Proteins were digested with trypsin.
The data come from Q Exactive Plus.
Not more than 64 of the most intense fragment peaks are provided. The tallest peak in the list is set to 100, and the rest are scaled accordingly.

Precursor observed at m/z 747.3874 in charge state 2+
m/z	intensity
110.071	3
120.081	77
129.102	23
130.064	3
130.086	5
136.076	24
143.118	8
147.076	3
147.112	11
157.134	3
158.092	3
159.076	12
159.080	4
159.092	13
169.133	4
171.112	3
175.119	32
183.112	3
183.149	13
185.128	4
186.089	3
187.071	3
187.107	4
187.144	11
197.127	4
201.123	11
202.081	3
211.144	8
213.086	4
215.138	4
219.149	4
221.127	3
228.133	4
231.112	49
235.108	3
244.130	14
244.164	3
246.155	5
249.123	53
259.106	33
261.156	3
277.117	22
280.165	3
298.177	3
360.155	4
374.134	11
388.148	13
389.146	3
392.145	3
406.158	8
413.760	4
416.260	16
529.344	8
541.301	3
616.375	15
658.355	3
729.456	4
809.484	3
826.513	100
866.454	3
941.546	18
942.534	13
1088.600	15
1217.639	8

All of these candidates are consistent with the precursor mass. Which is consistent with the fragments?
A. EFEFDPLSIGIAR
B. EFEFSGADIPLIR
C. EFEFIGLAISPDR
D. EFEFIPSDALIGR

Answer: A

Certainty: high
Ion assignments:
- 120.081: immonium F
- 143.118: int(IG-CO)
- 157.134: int(IA-CO)
- 158.092: y1-NH3
- 171.112: int(IG)
- 175.119: y1
- 183.112: int(LS-H2O)
- 183.149: int(PL-CO)
- 185.128: int(IA)
- 201.123: int(LS)
- 211.144: int(PL)
- 213.086: int(DP)
- 246.155: y2
- 249.123: a2
- 259.106: b2-H2O
- 277.117: b2
- 280.165: int(PLS-H2O)
- 298.177: int(PLS)
- 360.155: int(FDP)
- 374.134: int(EFD-H2O)
- 388.148: b3-H2O
- 392.145: int(EFD)
- 406.158: b3
- 413.760: y8++
- 416.260: y4
- 529.344: y5
- 616.375: y6
- 729.456: y7
- 809.484: y8-NH3
- 826.513: y8
- 941.546: y9
- 1088.600: y10
- 1217.639: y11